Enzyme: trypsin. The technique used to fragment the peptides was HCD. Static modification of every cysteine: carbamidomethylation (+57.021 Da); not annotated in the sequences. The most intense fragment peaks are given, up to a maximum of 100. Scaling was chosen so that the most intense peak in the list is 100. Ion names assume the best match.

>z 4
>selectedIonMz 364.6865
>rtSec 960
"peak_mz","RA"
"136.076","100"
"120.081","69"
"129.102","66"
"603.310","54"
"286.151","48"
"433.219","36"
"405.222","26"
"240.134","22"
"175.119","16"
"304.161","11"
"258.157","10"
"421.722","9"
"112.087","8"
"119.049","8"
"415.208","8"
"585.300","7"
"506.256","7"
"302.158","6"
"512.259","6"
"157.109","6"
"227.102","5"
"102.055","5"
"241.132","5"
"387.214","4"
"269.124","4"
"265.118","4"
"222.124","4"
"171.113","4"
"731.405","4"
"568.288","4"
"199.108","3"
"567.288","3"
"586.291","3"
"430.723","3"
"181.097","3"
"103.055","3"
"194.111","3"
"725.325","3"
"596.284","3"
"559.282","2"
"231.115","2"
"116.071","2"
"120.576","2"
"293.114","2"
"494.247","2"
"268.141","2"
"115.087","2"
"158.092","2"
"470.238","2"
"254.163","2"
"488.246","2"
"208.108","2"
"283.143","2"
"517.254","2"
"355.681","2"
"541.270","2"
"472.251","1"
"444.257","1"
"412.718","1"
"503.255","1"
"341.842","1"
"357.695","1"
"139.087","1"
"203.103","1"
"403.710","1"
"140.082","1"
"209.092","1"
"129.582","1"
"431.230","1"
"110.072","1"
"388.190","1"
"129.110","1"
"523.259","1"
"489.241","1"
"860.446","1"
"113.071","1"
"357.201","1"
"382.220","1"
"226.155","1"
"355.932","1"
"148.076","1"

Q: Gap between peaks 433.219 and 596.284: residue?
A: The interval measures 163.065 and matches tyrosine (Y), residue mass 163.063.

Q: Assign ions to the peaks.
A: 136.076 imm. Y, 120.081 imm. F, 603.310 y5+, 286.151 b2+, 433.219 b3+, 405.222 a3+, 175.119 y1+, 304.161 y2+, 258.157 a2+, 421.722 y7-H2O++, 112.087 imm. R-NH3, 415.208 b3-H2O+, 585.300 y5-H2O+, 506.256 y4+, 302.158 y5++, 512.259 y8++, 157.109 y1-H2O+, 102.055 imm. E, 269.124 b2-NH3+, 265.118 int. YE-CO, 171.113 int. PT-CO, 731.405 y6+, 568.288 a4+, 199.108 int. PT, 430.723 y7++, 181.097 int. PT-H2O, 725.325 b5+, 596.284 b4+, 293.114 int. YE, 268.141 b2-H2O+, 158.092 y1-NH3+, 488.246 y4-H2O+, 208.108 b3-H2O++, 517.254 b8-H2O++, 503.255 y8-H2O++, 341.842 y8+++, 357.695 y6-NH3++, 203.103 int. TT, 860.446 y7+, 357.201 y6-H2O++, 226.155 int. KP

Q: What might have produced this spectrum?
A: REFYEKPTTER (confident)

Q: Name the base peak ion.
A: Peak at m/z 136.076, assigned imm. Y: the immonium ion of tyrosine.

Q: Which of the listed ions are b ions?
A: b2, b3, b4 and b5.